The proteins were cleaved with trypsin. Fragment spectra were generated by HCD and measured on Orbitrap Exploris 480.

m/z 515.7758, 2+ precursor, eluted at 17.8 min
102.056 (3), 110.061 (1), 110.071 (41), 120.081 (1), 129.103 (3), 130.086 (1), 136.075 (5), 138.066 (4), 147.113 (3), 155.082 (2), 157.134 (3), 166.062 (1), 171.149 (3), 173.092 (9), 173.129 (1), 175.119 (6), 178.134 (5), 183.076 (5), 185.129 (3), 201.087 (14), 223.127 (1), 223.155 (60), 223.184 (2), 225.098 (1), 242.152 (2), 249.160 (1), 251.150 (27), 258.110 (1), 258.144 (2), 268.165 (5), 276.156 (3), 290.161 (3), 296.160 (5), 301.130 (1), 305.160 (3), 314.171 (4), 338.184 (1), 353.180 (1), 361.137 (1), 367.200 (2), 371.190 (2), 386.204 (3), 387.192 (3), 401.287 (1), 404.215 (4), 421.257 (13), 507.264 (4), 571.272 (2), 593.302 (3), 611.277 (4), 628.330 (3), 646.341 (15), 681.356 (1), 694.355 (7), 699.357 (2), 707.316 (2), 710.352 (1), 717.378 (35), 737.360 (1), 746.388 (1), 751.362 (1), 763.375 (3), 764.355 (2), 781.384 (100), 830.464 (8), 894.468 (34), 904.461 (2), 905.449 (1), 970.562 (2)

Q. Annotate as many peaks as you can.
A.
m/z 102.056: a1
m/z 129.103: y1-H2O
m/z 130.086: y1-NH3
m/z 147.113: y1
m/z 173.092: a2
m/z 183.076: b2-H2O
m/z 201.087: b2
m/z 258.144: y2-H2O
m/z 276.156: y2
m/z 296.160: b3-H2O
m/z 314.171: b3
m/z 367.200: b4-H2O
m/z 386.204: y3-H2O
m/z 387.192: y3-NH3
m/z 404.215: y3
m/z 507.264: p-NH3^2+
m/z 628.330: y5-H2O
m/z 646.341: y5
m/z 717.378: y6
m/z 830.464: y7

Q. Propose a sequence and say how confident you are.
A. EAIAELQEK, 0.99

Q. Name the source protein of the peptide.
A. Isocitrate dehydrogenase [NADP] (Celly_0015, F0RFA8, Cellulophaga lytica), residues 93 to 101.

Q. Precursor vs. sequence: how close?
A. Using the theoretical m/z of 515.7744, one obtains an error of +2.7 ppm.

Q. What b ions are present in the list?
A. b2 and b3.